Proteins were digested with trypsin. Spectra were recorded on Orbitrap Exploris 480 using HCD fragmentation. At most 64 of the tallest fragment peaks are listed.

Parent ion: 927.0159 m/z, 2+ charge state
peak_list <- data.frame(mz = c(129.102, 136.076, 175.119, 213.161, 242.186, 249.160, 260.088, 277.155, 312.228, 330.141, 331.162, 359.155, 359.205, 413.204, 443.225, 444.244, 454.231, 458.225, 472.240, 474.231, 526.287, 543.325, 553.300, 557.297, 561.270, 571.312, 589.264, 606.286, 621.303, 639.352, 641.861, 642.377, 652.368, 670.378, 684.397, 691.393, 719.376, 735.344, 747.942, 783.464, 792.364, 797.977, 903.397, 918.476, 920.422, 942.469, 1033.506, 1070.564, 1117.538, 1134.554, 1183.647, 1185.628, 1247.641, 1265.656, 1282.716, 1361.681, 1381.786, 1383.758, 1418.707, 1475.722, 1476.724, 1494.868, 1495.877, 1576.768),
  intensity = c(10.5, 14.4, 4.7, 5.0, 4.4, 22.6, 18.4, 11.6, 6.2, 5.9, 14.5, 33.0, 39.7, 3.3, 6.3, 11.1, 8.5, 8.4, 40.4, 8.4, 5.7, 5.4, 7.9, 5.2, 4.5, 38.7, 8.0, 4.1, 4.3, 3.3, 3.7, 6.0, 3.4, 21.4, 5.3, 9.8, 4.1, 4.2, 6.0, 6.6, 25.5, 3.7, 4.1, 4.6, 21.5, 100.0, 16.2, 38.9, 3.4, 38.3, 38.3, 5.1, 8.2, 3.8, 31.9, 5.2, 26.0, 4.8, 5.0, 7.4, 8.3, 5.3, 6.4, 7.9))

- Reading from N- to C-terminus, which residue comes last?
  R, that is, arginine.

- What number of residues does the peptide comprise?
  The peptide has 17 residues.

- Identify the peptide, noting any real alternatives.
  SGDVLVVLKPGYISYSR - 99%

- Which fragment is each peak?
  942.469 (y8); 472.240 (b5); 1070.564 (y9); 571.312 (b6); 1183.647 (y10); 359.155 (b4); 1282.716 (y11); 1381.786 (y12); 670.378 (b7); 260.088 (b3); 331.162 (a4); 136.076 (imm. Y); 444.244 (a5); 691.393 (y12^2); 454.231 (b5-H2O); 553.300 (b6-H2O); 783.464 (b8); 1495.877 (y13 iso1); 312.228 (int VLV); 747.942 (y13^2); 1494.868 (y13); 213.161 (int VL); 175.119 (y1); 242.186 (int LK); 641.861 (y11^2); 652.368 (b7-H2O)
Probable second peptide in the scan: YLTGGNITLQGNFDPSR/2 at m/z 926.96, with 277.155 (b2); 359.205 (y3); 474.231 (y4); 606.286 (b6); 621.303 (y5); 719.376 (b7); 735.344 (y6); 792.364 (y7); 920.422 (y8); 1033.506 (y9); 1134.554 (y10); 1247.641 (y11); 1361.681 (y12); 1418.707 (y13); 1475.722 (y14); 1576.768 (y15)